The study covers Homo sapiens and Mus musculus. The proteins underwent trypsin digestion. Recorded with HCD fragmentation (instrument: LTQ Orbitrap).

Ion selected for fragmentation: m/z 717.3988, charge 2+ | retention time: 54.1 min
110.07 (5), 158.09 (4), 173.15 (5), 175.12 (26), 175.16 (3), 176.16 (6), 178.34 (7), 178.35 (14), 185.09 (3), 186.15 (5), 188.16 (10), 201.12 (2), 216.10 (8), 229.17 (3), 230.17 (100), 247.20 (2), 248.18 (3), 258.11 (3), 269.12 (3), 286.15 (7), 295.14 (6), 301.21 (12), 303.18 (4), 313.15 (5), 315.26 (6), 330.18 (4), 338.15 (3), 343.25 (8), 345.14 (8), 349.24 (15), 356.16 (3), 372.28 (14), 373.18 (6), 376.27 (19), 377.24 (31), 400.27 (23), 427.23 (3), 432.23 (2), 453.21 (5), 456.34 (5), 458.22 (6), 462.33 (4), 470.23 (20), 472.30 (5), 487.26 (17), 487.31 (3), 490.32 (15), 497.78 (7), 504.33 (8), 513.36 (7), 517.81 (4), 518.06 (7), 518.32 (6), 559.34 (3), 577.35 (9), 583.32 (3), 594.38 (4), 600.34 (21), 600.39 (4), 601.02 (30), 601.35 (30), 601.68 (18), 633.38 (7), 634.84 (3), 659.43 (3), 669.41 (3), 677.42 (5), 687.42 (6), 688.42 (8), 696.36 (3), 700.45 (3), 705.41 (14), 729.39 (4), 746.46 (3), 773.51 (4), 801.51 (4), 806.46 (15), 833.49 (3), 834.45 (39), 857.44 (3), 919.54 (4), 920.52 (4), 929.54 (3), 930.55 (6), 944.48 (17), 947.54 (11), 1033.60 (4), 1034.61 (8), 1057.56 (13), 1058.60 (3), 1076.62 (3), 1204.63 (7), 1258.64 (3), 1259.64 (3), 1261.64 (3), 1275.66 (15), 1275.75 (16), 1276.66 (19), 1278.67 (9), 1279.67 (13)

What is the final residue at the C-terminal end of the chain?
R, that is, arginine.

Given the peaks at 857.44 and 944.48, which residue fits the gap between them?
Spacing 87.04 -> serine (S), residue mass 87.03.

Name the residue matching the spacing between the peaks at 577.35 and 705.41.
Gap: 128.06 | Match: glutamine (Q) | Residue mass: 128.06

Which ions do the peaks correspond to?
158.09 -> y1-NH3; 175.12 -> y1; 230.17 -> tag ion; 286.15 -> y2-NH3; 295.14 -> int(PSQ-H2O); 303.18 -> y2; 313.15 -> int(PSQ); 345.14 -> int(SQE); 349.24 -> a1; 373.18 -> y3-NH3; 377.24 -> b1; 458.22 -> int(ISQE); 462.33 -> a2; 470.23 -> y4-NH3; 487.26 -> y4; 490.32 -> b2; 559.34 -> b3-H2O; 577.35 -> b3; 583.32 -> y5-NH3; 600.34 -> y5; 677.42 -> a4; 705.41 -> b4; 729.39 -> y6; 806.46 -> a5; 834.45 -> b5; 857.44 -> y7; 919.54 -> a6; 944.48 -> y8; 947.54 -> b6; 1057.56 -> y9

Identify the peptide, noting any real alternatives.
{"[TMT6plex]-FISQELPSQR": "confident"}

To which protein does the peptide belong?
Alpha/beta hydrolase domain-containing protein 17A (ABHD17A, Q96GS6, Homo sapiens), residues 300 to 309 (other genes whose proteins hold it: 1).